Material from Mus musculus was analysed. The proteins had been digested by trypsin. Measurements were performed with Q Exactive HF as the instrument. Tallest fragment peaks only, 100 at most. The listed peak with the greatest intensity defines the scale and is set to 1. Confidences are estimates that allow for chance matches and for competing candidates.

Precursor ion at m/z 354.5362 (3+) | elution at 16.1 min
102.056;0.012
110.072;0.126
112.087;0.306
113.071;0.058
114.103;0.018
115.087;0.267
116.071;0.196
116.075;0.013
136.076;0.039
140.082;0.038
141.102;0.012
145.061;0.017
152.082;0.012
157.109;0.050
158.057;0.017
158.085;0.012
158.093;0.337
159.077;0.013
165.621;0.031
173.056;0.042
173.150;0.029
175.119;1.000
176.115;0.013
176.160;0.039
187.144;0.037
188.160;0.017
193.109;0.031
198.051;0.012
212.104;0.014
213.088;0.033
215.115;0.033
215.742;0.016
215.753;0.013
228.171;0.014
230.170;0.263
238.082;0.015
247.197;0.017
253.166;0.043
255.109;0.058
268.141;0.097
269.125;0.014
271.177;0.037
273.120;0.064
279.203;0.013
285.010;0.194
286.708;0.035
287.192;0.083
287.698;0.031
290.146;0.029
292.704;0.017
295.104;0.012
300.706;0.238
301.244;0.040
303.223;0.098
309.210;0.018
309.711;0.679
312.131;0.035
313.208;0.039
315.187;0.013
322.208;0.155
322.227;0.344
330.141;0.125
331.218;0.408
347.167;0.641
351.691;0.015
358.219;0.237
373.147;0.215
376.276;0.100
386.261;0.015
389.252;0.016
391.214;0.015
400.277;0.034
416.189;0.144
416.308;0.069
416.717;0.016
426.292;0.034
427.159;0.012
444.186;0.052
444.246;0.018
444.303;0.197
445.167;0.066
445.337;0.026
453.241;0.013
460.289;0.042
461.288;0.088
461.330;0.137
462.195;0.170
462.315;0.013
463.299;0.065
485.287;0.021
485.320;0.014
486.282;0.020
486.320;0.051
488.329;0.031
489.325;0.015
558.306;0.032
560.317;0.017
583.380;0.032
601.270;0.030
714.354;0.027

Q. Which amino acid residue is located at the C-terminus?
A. R (arginine).

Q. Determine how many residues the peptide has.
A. Residue count: 7.

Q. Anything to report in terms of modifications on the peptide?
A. Yes. To report: a TMT 6/10/11-plex tag on the N-terminus.

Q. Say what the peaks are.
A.
112.087	immonium R-17
145.061	internal-DG-28
157.109	y(1)-18
158.093	y(1)-17
173.056	internal-DG
175.119	y(1)
230.170	whole tag
273.120	y(2)-17
290.146	y(2)
300.706	b(3)^2
303.223	a(1)
330.141	y(3)-17
331.218	b(1)
347.167	y(3)
358.219	b(4)^2
416.308	a(2)
426.292	b(2)-18
444.186	y(4)-18
444.246	b(6)^2
444.303	b(2)
445.167	y(4)-17
462.195	y(4)
583.380	b(3)-17
601.270	y(5)-17
714.354	y(6)-17

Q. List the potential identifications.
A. (tmt)-TLRDGDR
Reliability: confident

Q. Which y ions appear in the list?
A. y1, y2, y3 and y4.

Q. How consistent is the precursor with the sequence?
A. A theoretical m/z of 354.5349 puts the error at +3.7 ppm.

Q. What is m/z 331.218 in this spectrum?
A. m/z 331.218 is assigned as b(1), that is, the first residue (T), charge 1+.

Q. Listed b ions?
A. b1, b2, b3, b4 and b6.